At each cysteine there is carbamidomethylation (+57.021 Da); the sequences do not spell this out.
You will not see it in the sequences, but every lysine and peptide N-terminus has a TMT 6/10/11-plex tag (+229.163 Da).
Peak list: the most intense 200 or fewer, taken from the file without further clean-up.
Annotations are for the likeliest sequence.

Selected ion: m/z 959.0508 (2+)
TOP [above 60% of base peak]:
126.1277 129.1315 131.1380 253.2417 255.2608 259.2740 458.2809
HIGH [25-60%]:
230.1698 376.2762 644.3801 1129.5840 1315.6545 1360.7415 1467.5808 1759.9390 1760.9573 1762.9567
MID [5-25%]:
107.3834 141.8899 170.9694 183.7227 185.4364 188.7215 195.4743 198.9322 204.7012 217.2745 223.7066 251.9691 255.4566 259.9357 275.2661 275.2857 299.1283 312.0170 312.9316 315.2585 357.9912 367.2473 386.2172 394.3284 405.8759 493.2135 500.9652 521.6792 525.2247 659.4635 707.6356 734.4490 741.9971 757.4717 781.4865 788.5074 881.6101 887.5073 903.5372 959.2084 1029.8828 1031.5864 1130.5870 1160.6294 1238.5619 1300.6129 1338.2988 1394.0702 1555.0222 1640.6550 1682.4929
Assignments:
tag reporter 126.1277
tag reporter 129.1315
tag reporter 131.1380
tag ion 230.1698
a_1+ 315.2585
y_1+ 376.2762
b_2+ 458.2809
b_4+ 644.3801
y_4+ 659.4635
b_5+ 757.4717
y_5+ 788.5074
y_6+ 903.5372
y_7+ 1031.5864
b_8+ 1129.5840
b_8+ isotope 1130.5870
y_8+ 1160.6294
b_10+ 1315.6545
y_10+ 1360.7415
Proposed sequence: IDVSLEQDEGILK (0.99)
Modifications: only the fixed ones | Monoisotopic mass: 1916.0872 Da | Intensity explained: 39% | Species: Mytilus galloprovincialis | Neutral mass: 1916.087 Da

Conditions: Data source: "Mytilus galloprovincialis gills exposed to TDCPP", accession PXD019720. In terms of species, the sample is from Mytilus galloprovincialis. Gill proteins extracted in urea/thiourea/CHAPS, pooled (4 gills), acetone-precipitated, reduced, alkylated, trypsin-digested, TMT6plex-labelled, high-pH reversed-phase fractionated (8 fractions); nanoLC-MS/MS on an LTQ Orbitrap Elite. Recorded for this sample: run type: fraction series; material: gills; mixed conditions: control, solvent control (acetone) and TDCPP 10 µg/L at 7 and 28 days; extract: high pH reversed-phase peptide fraction; fraction: fraction 3. The proteins had been digested by trypsin. Data were collected on LTQ Orbitrap Elite.